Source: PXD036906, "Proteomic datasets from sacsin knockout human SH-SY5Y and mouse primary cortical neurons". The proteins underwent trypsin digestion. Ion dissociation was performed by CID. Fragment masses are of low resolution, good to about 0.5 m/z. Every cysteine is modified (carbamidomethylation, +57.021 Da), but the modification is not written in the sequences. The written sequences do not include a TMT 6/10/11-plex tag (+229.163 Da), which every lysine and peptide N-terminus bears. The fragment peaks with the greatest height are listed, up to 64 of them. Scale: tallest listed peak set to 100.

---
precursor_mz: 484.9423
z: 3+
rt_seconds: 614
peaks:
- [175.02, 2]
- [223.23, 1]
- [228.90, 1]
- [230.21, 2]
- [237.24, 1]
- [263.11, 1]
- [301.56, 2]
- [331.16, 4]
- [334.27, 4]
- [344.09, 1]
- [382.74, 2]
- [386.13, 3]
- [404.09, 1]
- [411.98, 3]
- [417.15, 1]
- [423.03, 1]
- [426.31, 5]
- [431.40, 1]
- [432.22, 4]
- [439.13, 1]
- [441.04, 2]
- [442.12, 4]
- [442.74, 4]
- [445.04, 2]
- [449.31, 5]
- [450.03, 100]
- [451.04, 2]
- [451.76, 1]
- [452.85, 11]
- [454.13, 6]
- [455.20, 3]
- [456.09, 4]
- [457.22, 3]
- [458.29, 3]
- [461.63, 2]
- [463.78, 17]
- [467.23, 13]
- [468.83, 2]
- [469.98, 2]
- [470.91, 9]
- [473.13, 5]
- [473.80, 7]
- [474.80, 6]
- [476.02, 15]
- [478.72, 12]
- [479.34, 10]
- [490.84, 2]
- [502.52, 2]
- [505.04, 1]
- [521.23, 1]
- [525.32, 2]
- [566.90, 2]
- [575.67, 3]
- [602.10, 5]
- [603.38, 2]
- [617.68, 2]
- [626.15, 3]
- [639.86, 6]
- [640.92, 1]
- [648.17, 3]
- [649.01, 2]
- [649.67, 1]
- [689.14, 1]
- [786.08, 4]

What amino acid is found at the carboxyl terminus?
Arginine, R.

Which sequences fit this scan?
{"RSPPPSPTTQR": "99%"}

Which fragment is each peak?
b6(2+) 426.31
y8(2+) 442.12
b2-NH3 456.09
b2 473.13
precursor-H2O(3+) 478.72
b9(2+) 575.67
y5 602.10
b10(2+) 639.86